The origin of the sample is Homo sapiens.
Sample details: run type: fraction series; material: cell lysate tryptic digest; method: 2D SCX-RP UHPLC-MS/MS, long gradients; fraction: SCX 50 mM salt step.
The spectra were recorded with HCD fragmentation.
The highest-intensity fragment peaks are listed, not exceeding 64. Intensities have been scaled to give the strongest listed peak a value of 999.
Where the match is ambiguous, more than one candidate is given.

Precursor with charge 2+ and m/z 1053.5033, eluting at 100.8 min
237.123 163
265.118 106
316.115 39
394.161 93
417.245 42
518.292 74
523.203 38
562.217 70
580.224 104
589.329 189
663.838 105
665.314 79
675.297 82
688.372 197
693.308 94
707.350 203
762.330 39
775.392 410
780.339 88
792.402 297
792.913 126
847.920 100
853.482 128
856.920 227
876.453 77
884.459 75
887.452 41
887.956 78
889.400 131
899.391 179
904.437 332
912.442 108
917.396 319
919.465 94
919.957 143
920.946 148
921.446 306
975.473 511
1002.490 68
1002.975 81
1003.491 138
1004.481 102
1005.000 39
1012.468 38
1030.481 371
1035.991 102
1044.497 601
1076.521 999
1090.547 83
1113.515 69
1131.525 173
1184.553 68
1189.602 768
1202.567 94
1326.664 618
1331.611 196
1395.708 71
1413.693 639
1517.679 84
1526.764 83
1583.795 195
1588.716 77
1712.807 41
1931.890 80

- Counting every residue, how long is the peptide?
  Length: 19 residues.

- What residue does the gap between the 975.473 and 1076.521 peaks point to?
  The difference is 101.048, which corresponds to threonine (T), residue mass 101.048.

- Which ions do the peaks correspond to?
  1076.521 (y10+) | 1189.602 (y11+) | 1413.693 (y13+) | 1326.664 (y12+) | 1044.497 (precursor-H2O++) | 975.473 (y9+) | 775.392 (y7+) | 1030.481 (b9+) | 904.437 (y8+) | 917.396 (b8+) | 921.446 (y17++) | 792.402 (y15++) | 856.920 (y16++) | 707.350 (y13++) | 1331.611 (b12+) | 1583.795 (y15+) | 589.329 (y5+) | 899.391 (b8-H2O+) | 1131.525 (b10+) | 237.123 (a2+) | 889.400 (a8+) | 912.442 (y17-H2O++) | 265.118 (b2+) | 663.838 (y12++) | 580.224 (b5+) | 847.920 (y16-H2O++) | 1202.567 (b11+) | 693.308 (b6+) | 394.161 (b3+) | 780.339 (b7+) | 1517.679 (b14+) | 675.297 (b6-H2O+) | 1002.975 (y18++) | 1931.890 (b18+) | 665.314 (a6+) | 1588.716 (b15+) | 518.292 (y4+) | 562.217 (b5-H2O+) | 1113.515 (b10-H2O+) | 1184.553 (b11-H2O+) | 1002.490 (a9+) | 417.245 (y3+) | 316.115 (int(EEG)) | 762.330 (b7-H2O+) | 523.203 (b4+) | 1012.468 (b9-H2O+)

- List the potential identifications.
  TYEEGLSHLTAEGQ[Deamidated]ATLER
Probability: 99%
Runners-up: none

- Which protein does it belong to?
  Methylosome subunit pICln (CLNS1A, P54105), residues 169 to 187.

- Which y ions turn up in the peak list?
  y3, y4, y5, y7, y8, y9, y10, y11, y12, y13, y15, y16, y17 and y18.

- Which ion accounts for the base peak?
  The ion at m/z 1076.521 is y10+, corresponding to the last 10 residues (TAEGQATLER), charge 1+.

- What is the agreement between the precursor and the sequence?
  Error in ppm: +0.4 (calculated m/z 1053.5029).